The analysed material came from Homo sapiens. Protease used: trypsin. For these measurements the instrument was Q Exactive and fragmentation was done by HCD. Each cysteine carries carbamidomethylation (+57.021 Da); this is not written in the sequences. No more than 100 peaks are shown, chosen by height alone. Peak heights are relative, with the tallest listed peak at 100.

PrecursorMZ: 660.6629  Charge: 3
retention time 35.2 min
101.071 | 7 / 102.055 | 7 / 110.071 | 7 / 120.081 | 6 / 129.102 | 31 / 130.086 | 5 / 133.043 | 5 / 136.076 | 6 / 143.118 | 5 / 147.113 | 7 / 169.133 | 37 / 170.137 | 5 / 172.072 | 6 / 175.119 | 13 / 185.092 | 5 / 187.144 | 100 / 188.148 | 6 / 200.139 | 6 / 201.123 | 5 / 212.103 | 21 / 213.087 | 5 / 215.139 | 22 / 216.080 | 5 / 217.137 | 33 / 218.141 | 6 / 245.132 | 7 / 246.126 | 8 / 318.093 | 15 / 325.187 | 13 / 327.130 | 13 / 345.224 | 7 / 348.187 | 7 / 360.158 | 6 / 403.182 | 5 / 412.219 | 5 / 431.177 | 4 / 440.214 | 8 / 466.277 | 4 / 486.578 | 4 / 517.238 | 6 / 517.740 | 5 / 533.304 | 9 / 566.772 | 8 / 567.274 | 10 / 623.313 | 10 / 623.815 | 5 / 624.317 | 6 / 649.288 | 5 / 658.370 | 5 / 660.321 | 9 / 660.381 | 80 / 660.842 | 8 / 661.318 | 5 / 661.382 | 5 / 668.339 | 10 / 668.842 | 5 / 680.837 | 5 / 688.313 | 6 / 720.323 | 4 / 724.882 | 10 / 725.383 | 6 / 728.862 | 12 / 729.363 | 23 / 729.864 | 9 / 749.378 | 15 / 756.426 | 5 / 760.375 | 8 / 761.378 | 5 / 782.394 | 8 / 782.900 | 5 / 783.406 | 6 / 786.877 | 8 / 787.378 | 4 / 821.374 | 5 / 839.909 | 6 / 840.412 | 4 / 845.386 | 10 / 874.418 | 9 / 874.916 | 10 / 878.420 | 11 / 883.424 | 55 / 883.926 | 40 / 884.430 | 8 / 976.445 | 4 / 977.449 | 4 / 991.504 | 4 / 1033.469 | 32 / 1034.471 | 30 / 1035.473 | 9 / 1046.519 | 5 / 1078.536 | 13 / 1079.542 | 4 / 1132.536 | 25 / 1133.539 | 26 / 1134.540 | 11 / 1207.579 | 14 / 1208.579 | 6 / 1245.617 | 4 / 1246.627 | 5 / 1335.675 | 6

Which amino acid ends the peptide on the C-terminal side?
The residue is lysine (K).

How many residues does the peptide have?
It has 18 residues.

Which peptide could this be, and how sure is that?
1) TLSDDIKESLESEGKNSK 99%

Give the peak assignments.
y1 +K 147.113 | y3 +NS 348.187 | y5 +GK 533.304 | y7 +SE 749.378 | y8 +E 878.420 | y9 +L 991.504 | y10 +S 1078.536 | y11 +E 1207.579 | y12 +K 1335.675 | y12^2 668.339 | y13^2 +I 724.882 | y14^2 +D 782.394 | y15^2 +D 839.909 | y16^2 +S 883.424 | b2 +TL 215.139 | y1-H2O 129.102 | y1-NH3 130.086 | y16-H2O^2 874.418 | a2 187.144 | int. SDD 318.093 | int. LSDD 431.177 | Imm-E 102.055 | a2 isotope 188.148 | y12^2 isotope 668.842 | y13^2 isotope 725.383 | y14^2 isotope 782.900 | y14^2 2nd isotope 783.406 | y15^2 isotope 840.412 | y16-H2O^2 isotope 874.916 | y16^2 isotope 883.926 | y16^2 2nd isotope 884.430 | y10 isotope 1079.542 | y11 isotope 1208.579

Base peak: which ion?
m/z 187.144 is identified as a2, representing the first 2 residues (TL), charge 1+, minus CO.

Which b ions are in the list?
b2.

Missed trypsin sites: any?
The missed-cleavage count is 2, with no cut after K7 and K15.

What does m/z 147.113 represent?
The peak at m/z 147.113 belongs to y1, i.e. the last residue (K), charge 1+.